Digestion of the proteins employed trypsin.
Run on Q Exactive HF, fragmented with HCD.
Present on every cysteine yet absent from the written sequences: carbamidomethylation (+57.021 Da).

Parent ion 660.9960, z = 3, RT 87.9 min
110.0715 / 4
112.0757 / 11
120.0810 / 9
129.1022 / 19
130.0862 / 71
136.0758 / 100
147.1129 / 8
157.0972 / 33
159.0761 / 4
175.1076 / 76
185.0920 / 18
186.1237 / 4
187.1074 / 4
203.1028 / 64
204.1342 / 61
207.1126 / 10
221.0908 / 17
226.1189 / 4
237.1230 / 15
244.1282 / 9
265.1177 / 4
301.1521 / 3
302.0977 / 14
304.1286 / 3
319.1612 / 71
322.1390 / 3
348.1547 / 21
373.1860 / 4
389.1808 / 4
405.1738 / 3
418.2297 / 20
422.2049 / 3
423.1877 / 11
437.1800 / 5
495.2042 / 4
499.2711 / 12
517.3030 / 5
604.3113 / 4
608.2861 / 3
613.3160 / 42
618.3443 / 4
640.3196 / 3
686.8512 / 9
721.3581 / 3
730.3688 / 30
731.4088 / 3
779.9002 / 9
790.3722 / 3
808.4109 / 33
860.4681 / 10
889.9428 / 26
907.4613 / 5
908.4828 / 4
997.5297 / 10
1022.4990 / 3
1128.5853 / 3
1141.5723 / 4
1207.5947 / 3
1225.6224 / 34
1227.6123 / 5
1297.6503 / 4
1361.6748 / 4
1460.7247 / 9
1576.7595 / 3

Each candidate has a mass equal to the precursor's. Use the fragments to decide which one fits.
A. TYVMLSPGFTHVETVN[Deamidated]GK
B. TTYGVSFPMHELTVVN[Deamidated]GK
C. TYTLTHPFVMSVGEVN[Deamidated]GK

TTYGVSFPMHELTVVN[Deamidated]GK, option B. Matched ions (b and y): 5 for A, 18 for B and 6 for C.

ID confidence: firm, 99%
Peak annotations:
| m/z | ion |
|---|---|
| 147.1129 | y1 |
| 204.1342 | y2 |
| 319.1612 | y3 |
| 418.2297 | y4 |
| 517.3030 | y5 |
| 618.3443 | y6 |
| 860.4681 | y8 |
| 997.5297 | y9 |
| 499.2711 | y9²⁺ |
| 1225.6224 | y11 |
| 613.3160 | y11²⁺ |
| 686.8512 | y12²⁺ |
| 730.3688 | y13²⁺ |
| 779.9002 | y14²⁺ |
| 808.4109 | y15²⁺ |
| 889.9428 | y16²⁺ |
| 203.1028 | b2 |
| 423.1877 | b4 |
| 129.1022 | y1-H2O |
| 130.0862 | y1-NH3 |
| 186.1237 | y2-H2O |
| 187.1074 | y2-NH3 |
| 301.1521 | y3-H2O |
| 604.3113 | y11-H2O²⁺ |
| 721.3581 | y13-H2O²⁺ |
| 185.0920 | b2-H2O |
| 348.1547 | b3-H2O |
| 405.1738 | b4-H2O |
| 175.1076 | a2 |
| 157.0972 | internal GV |
| 221.0908 | internal YG |
| 226.1189 | internal GVS-H2O |
| 237.1230 | internal TY-CO |
| 244.1282 | internal GVS |
| 265.1177 | internal TY |
| 304.1286 | internal TYG-H2O |
| 322.1390 | internal TYG |
| 495.2042 | internal PMHE |
| 608.2861 | internal PMHEL |
| 110.0715 | imm H |
| 120.0810 | imm F |
| 136.0758 | imm Y |